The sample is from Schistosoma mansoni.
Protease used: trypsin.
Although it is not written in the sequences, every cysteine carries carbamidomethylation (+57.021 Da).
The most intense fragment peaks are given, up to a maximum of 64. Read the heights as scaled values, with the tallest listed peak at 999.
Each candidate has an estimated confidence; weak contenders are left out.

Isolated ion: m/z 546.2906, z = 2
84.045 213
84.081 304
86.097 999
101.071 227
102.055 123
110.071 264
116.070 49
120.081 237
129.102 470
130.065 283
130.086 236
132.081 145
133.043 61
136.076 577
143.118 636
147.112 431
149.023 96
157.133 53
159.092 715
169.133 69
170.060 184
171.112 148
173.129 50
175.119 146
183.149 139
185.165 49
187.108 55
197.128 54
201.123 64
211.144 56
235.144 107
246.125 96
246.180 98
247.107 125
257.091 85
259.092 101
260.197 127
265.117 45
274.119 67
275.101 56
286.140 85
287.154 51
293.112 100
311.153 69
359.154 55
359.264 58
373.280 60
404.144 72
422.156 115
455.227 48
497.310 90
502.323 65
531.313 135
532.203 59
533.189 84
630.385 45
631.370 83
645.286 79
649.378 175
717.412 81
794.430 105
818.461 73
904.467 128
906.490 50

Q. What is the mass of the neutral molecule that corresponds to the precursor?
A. A neutral mass of 1090.567 Da follows from (m/z − 1.00728) × 2.

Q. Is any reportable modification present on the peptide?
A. No.

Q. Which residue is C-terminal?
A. Lysine, written K.

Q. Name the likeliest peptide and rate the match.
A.
#1 WSTSVGDIVK: 99%

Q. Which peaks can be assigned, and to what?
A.
imm K-NH3	84.081
imm L/I	86.097
y1-H2O	129.102
y1-NH3	130.086
y1	147.112
imm W	159.092
a2	246.125
y2	246.180
b2	274.119
int GDI	286.140
int SVGD	359.154
y3	359.264
y5	531.313
y6	630.385
y7	717.412
y8	818.461